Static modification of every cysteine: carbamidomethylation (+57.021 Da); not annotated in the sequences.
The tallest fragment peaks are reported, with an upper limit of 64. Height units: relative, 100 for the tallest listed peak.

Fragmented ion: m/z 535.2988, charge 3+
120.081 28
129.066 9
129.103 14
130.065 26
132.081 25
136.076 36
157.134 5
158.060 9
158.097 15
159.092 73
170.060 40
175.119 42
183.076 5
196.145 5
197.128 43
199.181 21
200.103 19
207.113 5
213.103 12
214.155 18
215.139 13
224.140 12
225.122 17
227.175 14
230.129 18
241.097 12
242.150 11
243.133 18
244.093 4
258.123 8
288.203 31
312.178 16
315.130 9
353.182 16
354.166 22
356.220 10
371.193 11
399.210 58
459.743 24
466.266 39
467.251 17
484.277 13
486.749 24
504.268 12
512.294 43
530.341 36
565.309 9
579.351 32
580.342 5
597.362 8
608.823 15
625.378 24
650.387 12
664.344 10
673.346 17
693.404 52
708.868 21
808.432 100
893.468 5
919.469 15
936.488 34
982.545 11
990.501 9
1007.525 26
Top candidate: QLELLAQDYK(+114.04)LR, 99%
Monoisotopic mass: 1602.8730 Da; Precursor mass error: +1.0 ppm; Cleavages seen: 10 of 11; Protein match: Mitofusin-2 (Mfn2, Q80U63); Residues: 407-418; Taxon: Mus musculus
What each peak is: immonium Y at 136.076; y1 at 175.119; int(LL-28) at 199.181; int(AQ) at 200.103; a2 at 214.155; int(LE-28) at 215.139; b2-18 at 224.140; b2-17 at 225.122; int(LL) at 227.175; b2 at 242.150; int(LE) at 243.133; int(QD) at 244.093; y2 at 288.203; int(AQD) at 315.130; b3-18 at 353.182; b3-17 at 354.166; int(LEL) at 356.220; b3 at 371.193; y6-18^2 at 459.743; b4-18 at 466.266; b4-17 at 467.251; b4 at 484.277; y7^2 at 504.268; y3 at 530.341; b5-18 at 579.351; b5 at 597.362; b6-18 at 650.387; y4 at 693.404; y5 at 808.432; b8-18 at 893.468; y6-17 at 919.469; y6 at 936.488; y7-17 at 990.501; y7 at 1007.525

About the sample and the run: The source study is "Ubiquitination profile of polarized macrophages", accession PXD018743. Species of origin: Mus musculus. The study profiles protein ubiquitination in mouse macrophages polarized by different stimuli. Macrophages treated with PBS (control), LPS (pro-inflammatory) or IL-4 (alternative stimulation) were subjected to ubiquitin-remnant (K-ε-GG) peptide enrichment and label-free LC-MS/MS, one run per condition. The enzyme used for digestion was trypsin. Setup: Q Exactive, HCD.